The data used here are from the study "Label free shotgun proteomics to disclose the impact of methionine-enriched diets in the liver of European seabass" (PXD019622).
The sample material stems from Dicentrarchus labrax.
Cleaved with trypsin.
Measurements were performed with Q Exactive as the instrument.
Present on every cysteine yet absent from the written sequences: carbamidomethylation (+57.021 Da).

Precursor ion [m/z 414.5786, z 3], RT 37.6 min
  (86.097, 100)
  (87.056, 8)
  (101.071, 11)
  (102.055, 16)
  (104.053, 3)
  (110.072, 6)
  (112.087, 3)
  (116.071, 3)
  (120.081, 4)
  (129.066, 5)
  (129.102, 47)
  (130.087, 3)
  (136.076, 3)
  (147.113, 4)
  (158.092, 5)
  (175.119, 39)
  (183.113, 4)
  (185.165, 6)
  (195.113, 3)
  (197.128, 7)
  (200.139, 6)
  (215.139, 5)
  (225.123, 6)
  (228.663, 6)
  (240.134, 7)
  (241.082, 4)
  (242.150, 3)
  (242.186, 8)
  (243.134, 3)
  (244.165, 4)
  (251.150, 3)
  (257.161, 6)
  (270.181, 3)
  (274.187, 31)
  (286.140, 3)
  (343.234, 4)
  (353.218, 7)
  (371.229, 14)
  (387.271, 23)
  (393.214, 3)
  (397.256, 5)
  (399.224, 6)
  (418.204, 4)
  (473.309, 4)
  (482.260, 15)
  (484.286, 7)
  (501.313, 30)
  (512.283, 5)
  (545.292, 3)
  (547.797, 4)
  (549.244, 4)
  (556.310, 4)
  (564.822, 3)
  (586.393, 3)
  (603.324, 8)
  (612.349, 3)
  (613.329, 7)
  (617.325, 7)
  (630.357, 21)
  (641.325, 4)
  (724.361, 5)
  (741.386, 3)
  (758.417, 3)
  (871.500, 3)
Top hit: LKELQENLVR (near certain, 99%)
Chemical formula: C54H96N16O17
Monoisotopic mass: 1240.7139 Da
Precursor mass error: +0.0 ppm
Cleavages seen: 9 of 9
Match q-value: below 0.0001
Order not shown by the fragments: none
Peak labels:
86.10 → immonium L/I
87.06 → immonium N
101.07 → immonium Q
102.06 → immonium E
112.09 → immonium R-17
158.09 → y1-17
175.12 → y1
215.14 → EL-28 internal
225.12 → EL-18 internal
242.15 → LQ internal
242.19 → b2
243.13 → EL internal
257.16 → y2-17
274.19 → y2
343.23 → a3
353.22 → b3-18
371.23 → b3
387.27 → y3
484.29 → y4-17
501.31 → y4
556.31 → y9-17(2+)
564.82 → y9(2+)
612.35 → y5-18
613.33 → y5-17
630.36 → y5
741.39 → y6-17
758.42 → y6
871.50 → y7